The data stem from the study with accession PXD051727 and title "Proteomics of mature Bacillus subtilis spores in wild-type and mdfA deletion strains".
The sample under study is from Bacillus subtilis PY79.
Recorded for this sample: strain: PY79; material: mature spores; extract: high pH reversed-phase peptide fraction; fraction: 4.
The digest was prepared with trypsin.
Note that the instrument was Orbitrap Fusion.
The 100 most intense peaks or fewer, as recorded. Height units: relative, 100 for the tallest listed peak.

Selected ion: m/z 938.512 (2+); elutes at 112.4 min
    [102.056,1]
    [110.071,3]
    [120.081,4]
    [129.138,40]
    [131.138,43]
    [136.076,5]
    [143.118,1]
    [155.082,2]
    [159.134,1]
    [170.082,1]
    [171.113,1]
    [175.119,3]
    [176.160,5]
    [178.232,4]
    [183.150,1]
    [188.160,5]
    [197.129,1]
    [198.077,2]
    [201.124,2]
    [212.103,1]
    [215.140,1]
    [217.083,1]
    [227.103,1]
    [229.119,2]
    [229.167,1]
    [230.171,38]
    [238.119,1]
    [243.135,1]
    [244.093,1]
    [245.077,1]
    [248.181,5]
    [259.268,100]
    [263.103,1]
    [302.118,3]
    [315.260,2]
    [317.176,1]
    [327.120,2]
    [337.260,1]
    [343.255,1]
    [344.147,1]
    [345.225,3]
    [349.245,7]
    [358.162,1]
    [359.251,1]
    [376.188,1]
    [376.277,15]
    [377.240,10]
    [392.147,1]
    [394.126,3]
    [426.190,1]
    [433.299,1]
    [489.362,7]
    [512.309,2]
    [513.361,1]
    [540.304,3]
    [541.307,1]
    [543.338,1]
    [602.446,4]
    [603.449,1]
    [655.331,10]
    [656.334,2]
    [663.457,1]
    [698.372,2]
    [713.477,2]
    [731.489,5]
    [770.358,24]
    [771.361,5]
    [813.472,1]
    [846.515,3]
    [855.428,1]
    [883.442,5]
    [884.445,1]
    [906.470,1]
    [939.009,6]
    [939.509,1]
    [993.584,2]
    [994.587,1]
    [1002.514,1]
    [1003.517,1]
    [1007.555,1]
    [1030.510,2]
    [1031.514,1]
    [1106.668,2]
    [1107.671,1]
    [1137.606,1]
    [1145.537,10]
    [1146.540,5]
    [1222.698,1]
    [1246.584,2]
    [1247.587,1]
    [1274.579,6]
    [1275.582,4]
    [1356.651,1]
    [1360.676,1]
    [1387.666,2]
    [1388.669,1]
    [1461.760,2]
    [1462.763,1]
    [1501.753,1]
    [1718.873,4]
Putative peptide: (+229.16)-FYDDLFDELLK(+229.16)
Confidence in the match: 0.99
Alternatives: none close
Modified residues: a TMT 6/10/11-plex tag on the N-terminus and a TMT 6/10/11-plex tag on K11
Monoisotopic mass: 1875.0072 Da
Intensity explained: 60%
Bond coverage: 10 of 10
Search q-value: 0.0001
Protein's organism: Bacillus subtilis
Precursor neutral mass: 1875.009 Da
Peak assignments: 102.056: imm E; 120.081: imm F; 129.138: tag reporter; 131.138: tag reporter; 136.076: imm Y; 230.171: cleaved tag; 344.147: internal DDL; 349.245: a1; 358.162: internal DEL; 359.251: y1-NH3; 376.188: internal DLF; 376.277: y1; 377.240: b1; 392.147: internal FDE; 394.126: internal YDD; 489.362: y2; 512.309: a2; 540.304: b2; 541.307: b2 iso1; 602.446: y3; 603.449: y3 iso1; 655.331: b3; 656.334: b3 iso1; 713.477: y4-H2O; 731.489: y4; 770.358: b4; 771.361: b4 iso1; 846.515: y5; 883.442: b5; 884.445: b5 iso1; 993.584: y6; 994.587: y6 iso1; 1002.514: a6; 1003.517: a6 iso1; 1030.510: b6; 1031.514: b6 iso1; 1106.668: y7; 1107.671: y7 iso1; 1145.537: b7; 1146.540: b7 iso1; 1246.584: a8; 1247.587: a8 iso1; 1274.579: b8; 1275.582: b8 iso1; 1387.666: b9; 1388.669: b9 iso1